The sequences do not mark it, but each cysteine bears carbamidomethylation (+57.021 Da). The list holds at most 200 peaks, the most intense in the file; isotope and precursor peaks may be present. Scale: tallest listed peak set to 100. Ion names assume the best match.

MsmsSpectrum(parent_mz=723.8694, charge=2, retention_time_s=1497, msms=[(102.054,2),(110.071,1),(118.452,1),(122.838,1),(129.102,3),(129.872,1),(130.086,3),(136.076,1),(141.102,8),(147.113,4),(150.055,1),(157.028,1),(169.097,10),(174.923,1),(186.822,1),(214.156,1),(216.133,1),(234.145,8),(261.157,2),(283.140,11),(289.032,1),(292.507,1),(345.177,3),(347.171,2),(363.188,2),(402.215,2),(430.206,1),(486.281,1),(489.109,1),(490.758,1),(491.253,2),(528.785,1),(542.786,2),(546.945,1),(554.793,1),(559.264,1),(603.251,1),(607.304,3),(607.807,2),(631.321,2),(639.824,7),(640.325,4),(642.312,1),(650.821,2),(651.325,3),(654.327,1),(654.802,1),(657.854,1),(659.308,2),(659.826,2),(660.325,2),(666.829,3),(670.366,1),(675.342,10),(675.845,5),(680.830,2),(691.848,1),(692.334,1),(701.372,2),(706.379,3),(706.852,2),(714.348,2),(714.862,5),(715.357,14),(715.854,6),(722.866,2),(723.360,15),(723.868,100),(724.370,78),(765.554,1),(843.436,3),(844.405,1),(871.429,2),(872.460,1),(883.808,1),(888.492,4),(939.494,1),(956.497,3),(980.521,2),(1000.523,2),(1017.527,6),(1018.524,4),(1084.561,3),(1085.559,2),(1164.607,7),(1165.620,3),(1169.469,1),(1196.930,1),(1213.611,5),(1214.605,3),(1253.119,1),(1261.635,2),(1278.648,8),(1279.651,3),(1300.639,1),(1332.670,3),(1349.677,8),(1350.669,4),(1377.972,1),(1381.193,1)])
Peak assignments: precursor 2+ (723.868) | precursor 2+ iso1 (724.370) | precursor-NH3 2+ (715.357) | b(3) (283.140) | b(2) (169.097) | y(11) 2+ (675.342) | y(2) (234.145) | y(11) (1349.677) | y(10) (1278.648) | a(2) (141.102) | y(10) 2+ (639.824) | y(9) (1164.607) | precursor-NH3 2+ iso1 (715.854) | y(8) (1017.527) | b(10) (1213.611) | precursor-H2O 2+ (714.862) | y(11) 2+ iso1 (675.845) | y(7) (888.492) | y(1) (147.113) | y(8) iso1 (1018.524) | y(10) 2+ iso1 (640.325) | y(11) iso1 (1350.669) | y(10) iso1 (1279.651) | b(10) 2+ (607.304) | b(8) (956.497) | y(1)-H2O (129.102) | y(3)-H2O (345.177) | b(11) 2+ iso1 (651.325) | y(9) iso1 (1165.620) | b(10) iso1 (1214.605) | y(1)-NH3 (130.086) | y(11)-NH3 (1332.670) | b(9) (1084.561) | y(11)-NH3 2+ (666.829) | b(9) iso1 (1085.559) | y(3) (363.188) | y(4) (491.253) | b(10) 2+ iso1 (607.807) | y(10)-NH3 2+ (631.321) | y(10)-NH3 (1261.635) | b(11) 2+ (650.821) | a(4) (402.215) | b(9) 2+ (542.786) | E immonium (102.054) | y(8)-NH3 (1000.523) | y(2)-H2O (216.133) | b(4) (430.206) | b(11)-NH3 2+ (642.312) | b(11) (1300.639)
Rank 1: PANFEQRLQESK
Chance of being right: 99%
Alternative assignments: -
Modifications: none
Chemical formula: C62H99N19O21
Calculated monoisotopic mass: 1445.7263 Da
Matched intensity: 82%
Source protein: Dystrophin (DMD, P11532)
Protein's organism: Homo sapiens

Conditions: Source species: Homo sapiens. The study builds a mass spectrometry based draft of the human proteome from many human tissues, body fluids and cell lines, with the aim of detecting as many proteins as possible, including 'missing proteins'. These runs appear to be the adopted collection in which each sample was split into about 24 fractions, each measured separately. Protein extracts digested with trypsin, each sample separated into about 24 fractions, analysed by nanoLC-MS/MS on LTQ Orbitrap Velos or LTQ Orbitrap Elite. enzyme=trypsin. MS2 fragmentation method: HCD.